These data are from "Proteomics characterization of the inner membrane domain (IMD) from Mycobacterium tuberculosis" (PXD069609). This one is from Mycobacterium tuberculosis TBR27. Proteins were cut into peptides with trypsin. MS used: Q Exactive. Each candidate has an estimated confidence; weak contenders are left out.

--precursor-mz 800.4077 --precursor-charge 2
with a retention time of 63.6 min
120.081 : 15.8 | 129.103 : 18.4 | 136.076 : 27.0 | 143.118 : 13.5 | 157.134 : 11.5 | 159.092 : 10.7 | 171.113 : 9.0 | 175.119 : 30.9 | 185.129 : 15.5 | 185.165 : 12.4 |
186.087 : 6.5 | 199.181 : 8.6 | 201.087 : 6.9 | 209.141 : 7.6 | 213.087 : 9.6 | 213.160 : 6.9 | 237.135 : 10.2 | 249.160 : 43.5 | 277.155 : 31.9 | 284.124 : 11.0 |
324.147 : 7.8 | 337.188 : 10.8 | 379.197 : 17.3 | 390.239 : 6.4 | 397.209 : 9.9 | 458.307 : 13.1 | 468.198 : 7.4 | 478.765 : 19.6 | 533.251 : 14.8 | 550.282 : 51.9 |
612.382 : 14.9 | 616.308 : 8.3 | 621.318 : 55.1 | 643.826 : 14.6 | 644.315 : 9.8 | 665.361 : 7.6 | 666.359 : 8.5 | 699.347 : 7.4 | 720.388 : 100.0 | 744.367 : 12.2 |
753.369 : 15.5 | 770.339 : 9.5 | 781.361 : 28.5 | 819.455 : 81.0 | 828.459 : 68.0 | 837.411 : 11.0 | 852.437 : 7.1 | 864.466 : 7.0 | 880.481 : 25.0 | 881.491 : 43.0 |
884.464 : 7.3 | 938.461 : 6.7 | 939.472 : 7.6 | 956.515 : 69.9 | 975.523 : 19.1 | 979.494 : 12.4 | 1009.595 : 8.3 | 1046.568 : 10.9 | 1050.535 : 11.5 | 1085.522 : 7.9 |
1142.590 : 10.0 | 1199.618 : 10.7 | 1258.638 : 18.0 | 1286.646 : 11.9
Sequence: LAESGWHVVAPFMR
Estimated confidence: 99%
Elemental formula: C74H110N20O18S; Monoisotopic mass: 1598.8028 Da; Mass error: -1.2 ppm; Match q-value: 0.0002; Order not fixed by the main ion series: L1-A2, P11-M13
Ion assignments:
| m/z | ion |
|---|---|
| 175.119 | y1 |
| 550.282 | y4 |
| 621.318 | y5 |
| 720.388 | y6 |
| 819.455 | y7 |
| 956.515 | y8 |
| 478.765 | y8++ |
| 1142.590 | y9 |
| 1199.618 | y10 |
| 1286.646 | y11 |
| 643.826 | y11++ |
| 185.129 | b2 |
| 781.361 | b7 |
| 979.494 | b9 |
| 1050.535 | b10 |
| 533.251 | y4-NH3 |
| 699.347 | y12-H2O++ |
| 157.134 | a2 |
| 753.369 | a7 |
| 143.118 | int. VA-CO |
| 171.113 | int. VA |
| 201.087 | int. AE |
| 209.141 | int. HV-CO |
| 237.135 | int. HV |
| 324.147 | int. WH |
| 468.198 | int. SGWH |
| 120.081 | imm F |
| 159.092 | imm W |